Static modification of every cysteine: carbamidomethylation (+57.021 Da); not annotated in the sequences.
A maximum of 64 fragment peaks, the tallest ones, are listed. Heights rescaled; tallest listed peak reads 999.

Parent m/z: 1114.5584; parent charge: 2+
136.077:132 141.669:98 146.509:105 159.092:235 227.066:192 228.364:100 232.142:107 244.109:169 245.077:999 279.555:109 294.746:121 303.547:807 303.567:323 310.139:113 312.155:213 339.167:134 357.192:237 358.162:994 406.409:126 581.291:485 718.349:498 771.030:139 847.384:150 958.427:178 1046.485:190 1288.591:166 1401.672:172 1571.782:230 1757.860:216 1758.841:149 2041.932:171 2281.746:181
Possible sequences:
1. EDLIWGLLNQAQEHFGTEK	99%
Modified residues: none
Calculated mass: 2227.0909 Da
Mass error: +5.1 ppm
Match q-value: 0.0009
Neutral mass: 2227.102 Da
Order not fixed by the main ion series: E1-D2, G6-L7, N9-Q10, A11-Q12, F15-K19
Fragment ions:
136.077 132 unassigned
141.669 98 unassigned
146.509 105 unassigned
159.092 235 imm W
227.066 192 b2-H2O
228.364 100 unassigned
232.142 107 unassigned
244.109 169 internal WG
245.077 999 b2
279.555 109 unassigned
294.746 121 unassigned
303.547 807 unassigned
303.567 323 unassigned
310.139 113 unassigned
312.155 213 unassigned
339.167 134 unassigned
357.192 237 internal IWG
358.162 994 b3
406.409 126 unassigned
581.291 485 y5
718.349 498 y6
771.030 139 unassigned
847.384 150 y7
958.427 178 y8-NH3
1046.485 190 y9
1288.591 166 y11
1401.672 172 y12
1571.782 230 y14
1757.860 216 y15
1758.841 149 unassigned
2041.932 171 unassigned
2281.746 181 unassigned

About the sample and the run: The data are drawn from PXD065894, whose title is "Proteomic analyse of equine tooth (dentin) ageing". The sample under study is from Equus caballus. Experimental condition: material: dentin. Proteins were subjected to digestion with trypsin. Run on Q Exactive HF.